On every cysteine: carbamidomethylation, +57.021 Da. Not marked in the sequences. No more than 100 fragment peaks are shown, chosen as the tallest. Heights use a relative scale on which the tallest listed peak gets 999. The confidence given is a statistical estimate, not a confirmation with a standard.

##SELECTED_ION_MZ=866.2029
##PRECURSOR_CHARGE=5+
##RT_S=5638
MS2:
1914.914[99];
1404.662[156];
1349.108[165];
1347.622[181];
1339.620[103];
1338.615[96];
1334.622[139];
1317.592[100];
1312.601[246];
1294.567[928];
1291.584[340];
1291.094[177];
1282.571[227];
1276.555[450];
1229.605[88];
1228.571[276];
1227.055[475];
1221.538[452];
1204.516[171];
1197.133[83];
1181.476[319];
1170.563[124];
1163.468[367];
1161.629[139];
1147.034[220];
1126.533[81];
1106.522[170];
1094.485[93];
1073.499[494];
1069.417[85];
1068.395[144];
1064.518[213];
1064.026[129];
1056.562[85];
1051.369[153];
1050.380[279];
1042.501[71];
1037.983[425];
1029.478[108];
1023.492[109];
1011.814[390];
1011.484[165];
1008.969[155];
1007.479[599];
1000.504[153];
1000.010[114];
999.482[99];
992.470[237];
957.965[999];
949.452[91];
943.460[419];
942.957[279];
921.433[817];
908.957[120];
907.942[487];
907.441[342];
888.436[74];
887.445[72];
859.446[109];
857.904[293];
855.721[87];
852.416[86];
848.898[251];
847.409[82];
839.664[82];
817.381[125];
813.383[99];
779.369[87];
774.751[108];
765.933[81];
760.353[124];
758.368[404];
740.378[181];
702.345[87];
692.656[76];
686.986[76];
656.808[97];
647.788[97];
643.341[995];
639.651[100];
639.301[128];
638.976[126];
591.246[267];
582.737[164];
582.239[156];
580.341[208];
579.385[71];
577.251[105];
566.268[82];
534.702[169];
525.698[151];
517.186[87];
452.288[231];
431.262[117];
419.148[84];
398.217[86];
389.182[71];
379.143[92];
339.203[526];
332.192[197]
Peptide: EATDDGHNNNLLPQIIQCFACPNCFLLFSRKEECSK selected as M+1
Certainty: 80%
Runners-up: EATDDGHNNNLLPQ[Deamidated]IIQCFACPNCFLLFSRKEECSK, probability 5%
Source protein: E3 SUMO-protein ligase ZNF451 (ZNF451, Q9Y4E5) | Location: 235-270 | Organism: Homo sapiens
Fragment assignments, assuming the first: y8 (1023.49); y9 (1170.56); y13++ (852.42); y15 (1914.91); y15++ (957.97); y15+++ (638.98); y16++ (1037.98); y17++ (1073.50); y18++ (1147.03); y19++ (1227.06); y20++ (1291.09); y21++ (1347.62); y24+++ (1011.48); b10 (1068.40); b10++ (534.70); b11 (1181.48); b11++ (591.25); b12 (1294.57); b12++ (647.79); b14++ (760.35); b20++ (1126.53); y15-NH3++ (949.45); y16-NH3++ (1029.48); y20-NH3++ (1282.57); y21-H2O++ (1338.62); b10-H2O (1050.38); b10-NH3 (1051.37); b10-H2O++ (525.70); b11-H2O (1163.47); b11-H2O++ (582.24); b11-NH3++ (582.74); b12-H2O (1276.56); b18-NH3++ (1008.97); internal LPQ (339.20); internal CFA (379.14); internal LLPQ (452.29); internal PQIIQC (740.38); y24+++ 13C (1011.81); y20++ 13C (1291.58)

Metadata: Taxon: Homo sapiens. The digestion used trypsin. Fragmentation: HCD.